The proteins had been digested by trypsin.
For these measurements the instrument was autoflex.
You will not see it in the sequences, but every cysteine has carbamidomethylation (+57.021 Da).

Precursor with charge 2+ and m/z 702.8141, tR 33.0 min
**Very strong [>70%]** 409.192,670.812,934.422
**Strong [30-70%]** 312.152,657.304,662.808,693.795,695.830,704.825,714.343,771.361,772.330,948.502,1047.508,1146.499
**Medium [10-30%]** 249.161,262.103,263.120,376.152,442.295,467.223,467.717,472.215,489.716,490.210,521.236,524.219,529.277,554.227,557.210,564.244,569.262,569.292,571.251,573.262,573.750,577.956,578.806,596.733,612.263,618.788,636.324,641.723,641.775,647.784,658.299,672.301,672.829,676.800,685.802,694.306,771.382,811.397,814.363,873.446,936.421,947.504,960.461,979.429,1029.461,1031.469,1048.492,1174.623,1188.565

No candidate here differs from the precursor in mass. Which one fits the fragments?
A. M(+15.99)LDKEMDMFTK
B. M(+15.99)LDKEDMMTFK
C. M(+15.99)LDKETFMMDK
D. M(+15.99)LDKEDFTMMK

Answer: D

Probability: 0.98
Fragment annotation: b3-CH4SO at 312.152, b3 at 376.152, y3 at 409.192, b8-H2O++ at 489.716, b8-NH3++ at 490.210, b9++ at 564.244, b5-CH4SO at 569.292, y5 at 657.304, parent-CH4SO++ at 670.812, parent-H2O++ at 693.795, parent-NH3++ at 694.306, y6 at 772.330, y8 at 1029.461
Another precursor seems to contribute: DGWLYGEHDVSK, 2+, precursor 703.32. Ions: b4 at 472.215, y7 at 771.361, y8 at 934.422, y9 at 1047.508